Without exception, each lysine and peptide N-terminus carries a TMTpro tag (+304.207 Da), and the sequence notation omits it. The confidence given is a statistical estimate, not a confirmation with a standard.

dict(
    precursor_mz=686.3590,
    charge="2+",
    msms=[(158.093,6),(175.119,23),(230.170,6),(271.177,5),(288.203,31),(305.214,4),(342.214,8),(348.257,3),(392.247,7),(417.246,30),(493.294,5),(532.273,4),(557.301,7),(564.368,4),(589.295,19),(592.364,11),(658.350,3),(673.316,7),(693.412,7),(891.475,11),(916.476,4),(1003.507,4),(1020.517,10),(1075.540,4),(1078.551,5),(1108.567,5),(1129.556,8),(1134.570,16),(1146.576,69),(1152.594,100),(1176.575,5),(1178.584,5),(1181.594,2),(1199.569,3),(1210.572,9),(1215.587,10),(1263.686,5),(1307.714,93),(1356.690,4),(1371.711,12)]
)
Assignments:
y1: 175.119
y2: 288.203
y3: 417.246
y4: 532.273
b1: 392.247
b2: 493.294
b3: 592.364
b4: 693.412
y1-NH3: 158.093
y2-NH3: 271.177
y8-CH4SO: 916.476
b6-CH4SO: 891.475
b7-CH4SO: 1020.517
a3: 564.368
p: 1371.711
whole tag: 305.214
First choice: STVTM(ox)DELR [confident]
Molecular formula: C50[13C]7H99N13[15N]2O21S
Bonds covered: 8 of 8
Protein match: Alpha-actinin-2 (ACTN2, P35609)
Protein positions: 600-608
Species: Homo sapiens
Termini: one end was not made by the enzyme

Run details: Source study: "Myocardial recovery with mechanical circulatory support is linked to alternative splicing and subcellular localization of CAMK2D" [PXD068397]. In terms of species, the sample is from Homo sapiens. Enzyme: trypsin. Measurements were performed with Q Exactive HF-X as the instrument. The software merged each recognised isotope cluster into one peak at charge 1.